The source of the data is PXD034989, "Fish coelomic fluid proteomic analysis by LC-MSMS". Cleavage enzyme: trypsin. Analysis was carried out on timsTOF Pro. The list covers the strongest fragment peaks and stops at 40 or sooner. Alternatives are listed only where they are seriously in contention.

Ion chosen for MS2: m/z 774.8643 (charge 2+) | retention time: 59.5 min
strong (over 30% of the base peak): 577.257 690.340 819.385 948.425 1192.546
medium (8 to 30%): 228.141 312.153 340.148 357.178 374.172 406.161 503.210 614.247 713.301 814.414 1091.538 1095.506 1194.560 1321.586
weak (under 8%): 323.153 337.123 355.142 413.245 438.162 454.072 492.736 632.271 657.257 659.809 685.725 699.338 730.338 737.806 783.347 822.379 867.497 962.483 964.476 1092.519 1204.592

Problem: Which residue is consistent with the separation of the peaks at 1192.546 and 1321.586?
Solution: The spacing of 129.040 matches glutamate (E), whose residue mass is 129.043.

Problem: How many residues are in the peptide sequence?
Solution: Number of residues: 13.

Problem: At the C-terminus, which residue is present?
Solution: It is arginine (R).

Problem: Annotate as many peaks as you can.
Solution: {"340.148": "b3-NH3", "357.178": "b3", "374.172": "internal EPF", "406.161": "internal FEE", "503.210": "internal EPFE", "577.257": "y5", "690.340": "y6", "730.338": "b6", "819.385": "y7", "948.425": "y8", "1095.506": "y9", "1192.546": "y10", "1321.586": "y11"}

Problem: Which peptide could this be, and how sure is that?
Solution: LNEPFEEITADDR, 0.99

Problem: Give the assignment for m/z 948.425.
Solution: The ion observed at m/z 948.425 is y8. It represents the last 8 residues (EEITADDR), charge 1+.

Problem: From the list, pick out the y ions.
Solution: y5, y6, y7, y8, y9, y10 and y11.

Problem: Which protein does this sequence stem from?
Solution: Cellular retinoic acid-binding protein 1 (fabp4a, A0A8C9X1J0, Sander lucioperca), residues 68 to 80.

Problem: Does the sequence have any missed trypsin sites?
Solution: Count: 0.